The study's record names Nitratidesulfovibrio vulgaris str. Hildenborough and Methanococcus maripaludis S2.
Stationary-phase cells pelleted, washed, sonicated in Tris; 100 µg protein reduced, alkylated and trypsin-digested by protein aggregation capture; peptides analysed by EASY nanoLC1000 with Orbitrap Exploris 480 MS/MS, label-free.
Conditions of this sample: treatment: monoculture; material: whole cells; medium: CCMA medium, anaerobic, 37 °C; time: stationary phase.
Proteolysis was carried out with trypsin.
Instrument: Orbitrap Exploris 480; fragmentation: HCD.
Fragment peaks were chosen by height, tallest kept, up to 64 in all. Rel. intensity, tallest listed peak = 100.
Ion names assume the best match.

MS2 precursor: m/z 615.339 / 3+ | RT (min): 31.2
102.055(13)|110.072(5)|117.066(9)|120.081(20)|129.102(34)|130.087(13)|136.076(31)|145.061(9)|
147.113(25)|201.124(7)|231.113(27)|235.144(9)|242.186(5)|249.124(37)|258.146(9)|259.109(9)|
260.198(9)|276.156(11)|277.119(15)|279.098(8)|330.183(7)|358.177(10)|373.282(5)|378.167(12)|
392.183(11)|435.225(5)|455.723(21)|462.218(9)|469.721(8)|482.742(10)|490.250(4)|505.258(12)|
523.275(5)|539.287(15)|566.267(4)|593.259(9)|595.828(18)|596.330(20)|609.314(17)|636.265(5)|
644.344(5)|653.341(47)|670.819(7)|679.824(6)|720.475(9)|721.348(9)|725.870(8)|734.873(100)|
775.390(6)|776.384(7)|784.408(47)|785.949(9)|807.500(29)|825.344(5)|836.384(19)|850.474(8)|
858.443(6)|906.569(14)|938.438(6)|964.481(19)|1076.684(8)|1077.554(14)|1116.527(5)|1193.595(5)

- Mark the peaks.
  147.11  y(1)
260.20  y(2)
373.28  y(3)
807.50  y(7)
906.57  y(8)
1076.68  y(10)
785.95  y(14)++
850.47  y(15)++
596.33  y(16)+++
145.06  b(2)
825.34  b(8)
938.44  b(9)
469.72  b(9)++
679.82  b(13)++
129.10  y(1)-H2O
130.09  y(1)-NH3
242.19  y(2)-H2O
670.82  b(13)-H2O++
117.07  a(2)
435.23  int(SSFL)
102.06  E immonium
110.07  H immonium
120.08  F immonium

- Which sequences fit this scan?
  * GSEDNHKGIVSSFLLLK (confidence 0.99)
Probably mixed in: EFVYDILKDKMGEEK, 3+, precursor 615.31. Ions: y(2) 276.16, b(2) 277.12, y(4) 462.22, y(5) 593.26, y(7) 836.38, y(8) 964.48